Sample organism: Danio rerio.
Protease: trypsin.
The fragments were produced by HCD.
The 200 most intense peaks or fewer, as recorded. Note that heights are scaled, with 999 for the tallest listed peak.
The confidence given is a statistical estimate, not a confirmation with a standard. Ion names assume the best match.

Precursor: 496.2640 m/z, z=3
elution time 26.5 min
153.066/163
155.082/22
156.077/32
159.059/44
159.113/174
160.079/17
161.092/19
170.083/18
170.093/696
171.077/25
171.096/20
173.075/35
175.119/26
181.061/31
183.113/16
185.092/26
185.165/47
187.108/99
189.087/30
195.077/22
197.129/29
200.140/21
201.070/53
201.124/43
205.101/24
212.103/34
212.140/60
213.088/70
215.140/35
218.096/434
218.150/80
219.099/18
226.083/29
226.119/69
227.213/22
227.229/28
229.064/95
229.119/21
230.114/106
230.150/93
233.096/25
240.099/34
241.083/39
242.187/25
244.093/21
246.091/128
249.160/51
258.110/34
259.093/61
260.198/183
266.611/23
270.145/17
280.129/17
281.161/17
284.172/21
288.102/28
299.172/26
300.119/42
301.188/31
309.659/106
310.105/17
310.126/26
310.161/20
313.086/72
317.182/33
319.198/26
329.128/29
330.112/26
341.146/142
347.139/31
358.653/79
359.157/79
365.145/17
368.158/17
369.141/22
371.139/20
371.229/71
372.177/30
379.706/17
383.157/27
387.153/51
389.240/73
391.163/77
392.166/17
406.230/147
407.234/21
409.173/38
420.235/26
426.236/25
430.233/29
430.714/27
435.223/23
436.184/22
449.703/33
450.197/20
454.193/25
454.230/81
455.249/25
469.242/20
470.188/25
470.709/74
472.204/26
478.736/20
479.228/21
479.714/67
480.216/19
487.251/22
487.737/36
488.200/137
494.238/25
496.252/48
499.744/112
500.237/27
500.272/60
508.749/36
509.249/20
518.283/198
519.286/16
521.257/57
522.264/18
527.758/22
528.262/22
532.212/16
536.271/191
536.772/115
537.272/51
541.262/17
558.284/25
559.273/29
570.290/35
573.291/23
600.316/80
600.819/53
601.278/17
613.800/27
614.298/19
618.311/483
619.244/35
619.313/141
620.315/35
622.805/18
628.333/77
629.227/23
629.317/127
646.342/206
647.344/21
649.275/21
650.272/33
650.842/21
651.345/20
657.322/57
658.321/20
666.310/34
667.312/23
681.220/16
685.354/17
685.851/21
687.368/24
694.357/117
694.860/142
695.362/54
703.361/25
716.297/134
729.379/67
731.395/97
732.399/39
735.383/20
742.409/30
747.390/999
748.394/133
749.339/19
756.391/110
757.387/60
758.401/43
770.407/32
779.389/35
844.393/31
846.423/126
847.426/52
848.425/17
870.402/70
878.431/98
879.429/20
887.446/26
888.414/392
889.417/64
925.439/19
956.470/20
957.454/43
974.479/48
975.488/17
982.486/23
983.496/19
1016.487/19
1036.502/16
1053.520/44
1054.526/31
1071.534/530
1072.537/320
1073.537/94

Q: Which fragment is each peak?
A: 218.150 [y2], 319.198 [y3], 406.230 [y4], 521.257 [y5], 618.311 [y6], 309.659 [y6++], 731.395 [y7], 846.423 [y8], 974.479 [y9], 1071.534 [y10], 536.271 [y10++], 600.316 [y11++], 650.842 [y12++], 694.357 [y13++], 187.108 [b2], 756.391 [b7], 200.140 [y2-H2O], 201.124 [y2-NH3], 301.188 [y3-H2O], 601.278 [y6-NH3], 956.470 [y9-H2O], 957.454 [y9-NH3], 478.736 [y9-H2O++], 479.228 [y9-NH3++], 1053.520 [y10-H2O], 527.758 [y10-NH3++], 685.354 [y13-H2O++], 685.851 [y13-NH3++], 270.145 [b3-H2O], 426.236 [b8-H2O++], 159.113 [a2], 299.172 [int. STK-H2O], 300.119 [int. PDS], 317.182 [int. STK], 341.146 [int. PQD], 454.230 [int. PQDL], 469.242 [int. KPQD], 666.310 [int. PQDLPD], 310.161 [y6++ iso1], 407.234 [y4 iso1], 522.264 [y5 iso1], 528.262 [y10-NH3++ iso1], 536.772 [y10++ iso1], 537.272 [y10++ iso2], 600.819 [y11++ iso1], 619.313 [y6 iso1], 620.315 [y6 iso2], 651.345 [y12++ iso1], 667.312 [int. PQDLPD iso1], 694.860 [y13++ iso1], 695.362 [y13++ iso2], 732.399 [y7 iso1], 847.426 [y8 iso1], 848.425 [y8 iso2], 975.488 [y9 iso1], 1054.526 [y10-H2O iso1], 1072.537 [y10 iso1], 1073.537 [y10 iso2]

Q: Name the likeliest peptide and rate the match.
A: VSTKPQDLPDSTAK (confidence 99%)
Probably mixed in: ENEVEEAKEEGPK, charge 3, m/z 496.57; its peaks: 244.093 [b2], 430.233 [y4], 472.204 [b4], 559.273 [y5], 687.368 [y6], 758.401 [y7], 887.446 [y8], 1016.487 [y9]